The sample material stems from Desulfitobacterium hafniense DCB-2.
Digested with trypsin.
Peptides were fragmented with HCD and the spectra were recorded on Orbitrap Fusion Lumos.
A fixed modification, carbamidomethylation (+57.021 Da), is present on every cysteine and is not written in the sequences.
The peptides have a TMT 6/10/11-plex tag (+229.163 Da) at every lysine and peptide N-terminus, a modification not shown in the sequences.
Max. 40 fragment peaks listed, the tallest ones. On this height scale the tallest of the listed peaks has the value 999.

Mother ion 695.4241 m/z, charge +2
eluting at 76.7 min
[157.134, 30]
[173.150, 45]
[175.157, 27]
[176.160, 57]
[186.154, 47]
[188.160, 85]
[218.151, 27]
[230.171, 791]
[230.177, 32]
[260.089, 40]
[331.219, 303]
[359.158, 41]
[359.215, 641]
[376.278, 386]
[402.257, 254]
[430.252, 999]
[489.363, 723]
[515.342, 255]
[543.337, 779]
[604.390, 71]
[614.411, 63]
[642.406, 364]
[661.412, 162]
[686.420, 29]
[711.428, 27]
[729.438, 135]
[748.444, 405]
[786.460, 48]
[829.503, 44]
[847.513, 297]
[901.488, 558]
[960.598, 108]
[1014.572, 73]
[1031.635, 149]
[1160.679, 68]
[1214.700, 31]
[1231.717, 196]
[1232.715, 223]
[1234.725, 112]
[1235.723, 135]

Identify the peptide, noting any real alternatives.
EAIVSGDIK
Match confidence: 99%

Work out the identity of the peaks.
- 376.28: y1
- 489.36: y2
- 604.39: y3
- 661.41: y4
- 748.44: y5
- 847.51: y6
- 960.60: y7
- 1031.64: y8
- 359.22: b1
- 430.25: b2
- 543.34: b3
- 642.41: b4
- 729.44: b5
- 786.46: b6
- 901.49: b7
- 1014.57: b8
- 829.50: y6-H2O
- 711.43: b5-H2O
- 331.22: a1
- 402.26: a2
- 515.34: a3
- 614.41: a4
- 686.42: prec-H2O++
- 260.09: int(SGD)
- 359.16: int(VSGD)
- 230.17: whole tag

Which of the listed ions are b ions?
b1, b2, b3, b4, b5, b6, b7 and b8.

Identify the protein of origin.
Transcriptional regulator, GntR family (Dhaf_2044, B8FRU3), residues 23 to 31.